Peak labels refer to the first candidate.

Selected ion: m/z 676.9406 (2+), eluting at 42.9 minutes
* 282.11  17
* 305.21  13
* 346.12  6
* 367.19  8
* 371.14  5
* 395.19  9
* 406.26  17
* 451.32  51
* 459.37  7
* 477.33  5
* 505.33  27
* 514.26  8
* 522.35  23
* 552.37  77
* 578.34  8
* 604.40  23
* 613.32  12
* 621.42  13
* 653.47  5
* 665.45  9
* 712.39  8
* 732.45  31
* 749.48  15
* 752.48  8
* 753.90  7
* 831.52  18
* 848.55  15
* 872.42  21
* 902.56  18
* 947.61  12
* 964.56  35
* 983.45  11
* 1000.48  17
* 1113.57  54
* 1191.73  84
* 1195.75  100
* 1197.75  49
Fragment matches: 451.32 y1 +K[TMTpro] | 522.35 y2 +A | 621.42 y3 +V | 749.48 y4 +Q | 848.55 y5 +V | 947.61 y6 +V | 406.26 b1 +[TMTpro]-T | 505.33 b2 +V | 604.40 b3 +V | 732.45 b4 +Q | 831.52 b5 +V | 902.56 b6 +A | 477.33 a2 | 305.21 whole tag
Suggested sequence: [TMTpro]-TVVQVAK[TMTpro] (confidence 0.99)
Mods: a TMTpro tag on the N-terminus and a TMTpro tag on K7 | Chemical formula: C49[13C]14H111N11[15N]4O16 | Bond coverage: 6 of 6 | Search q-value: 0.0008 | Order not fixed by the main ion series: none

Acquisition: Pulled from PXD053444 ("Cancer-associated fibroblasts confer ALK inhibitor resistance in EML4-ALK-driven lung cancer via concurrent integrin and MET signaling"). The analysed material came from Homo sapiens. The peptides result from digestion with trypsin. Spectra from Q Exactive.